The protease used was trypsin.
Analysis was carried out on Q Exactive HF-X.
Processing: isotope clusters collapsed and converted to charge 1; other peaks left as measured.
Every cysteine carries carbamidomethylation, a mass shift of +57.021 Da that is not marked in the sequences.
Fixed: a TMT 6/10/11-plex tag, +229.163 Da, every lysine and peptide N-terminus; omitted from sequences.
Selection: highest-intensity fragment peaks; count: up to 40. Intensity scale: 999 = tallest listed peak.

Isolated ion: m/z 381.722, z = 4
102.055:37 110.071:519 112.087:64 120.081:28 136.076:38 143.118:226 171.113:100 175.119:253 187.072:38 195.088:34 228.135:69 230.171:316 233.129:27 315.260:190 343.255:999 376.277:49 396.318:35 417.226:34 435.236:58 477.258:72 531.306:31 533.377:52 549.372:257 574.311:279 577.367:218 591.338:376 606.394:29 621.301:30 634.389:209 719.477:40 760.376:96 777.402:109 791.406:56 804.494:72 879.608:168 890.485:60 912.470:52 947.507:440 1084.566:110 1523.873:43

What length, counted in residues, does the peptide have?
The peptide has 11 residues.

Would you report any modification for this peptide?
No modifications to list.

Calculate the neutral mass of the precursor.
It comes to 1522.859 Da, via (m/z − 1.00728) × 4.

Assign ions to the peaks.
{"y1 +R": 175.119, "y4 +PYR": 591.338, "y6 +GE": 777.402, "y7 +L": 890.485, "y8 +G": 947.507, "y9 +H": 1084.566, "b1 +L": 343.255, "b3 +PH": 577.367, "b4 +G": 634.389, "b6 +LG": 804.494, "y3-NH3": 477.258, "y4-NH3": 574.311, "y6-NH3": 760.376, "a1": 315.260, "a3": 549.372, "a4": 606.394, "precursor": 1523.873, "internal GL-CO": 143.118, "internal GL": 171.113, "internal GE": 187.072, "internal HG": 195.088, "internal GLG": 228.135, "internal PYR": 417.226, "imm. E": 102.055, "imm. H": 110.071, "imm. R-NH3": 112.087, "imm. Y": 136.076, "cleaved tag": 230.171}

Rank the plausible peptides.
1. LPHGLGEPYRR (prob. 0.99)

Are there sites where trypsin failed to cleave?
1 left uncut: after R10.

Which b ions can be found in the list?
b1, b3, b4 and b6.

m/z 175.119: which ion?
It is y1 at m/z 175.119: the last residue (R), charge 1+.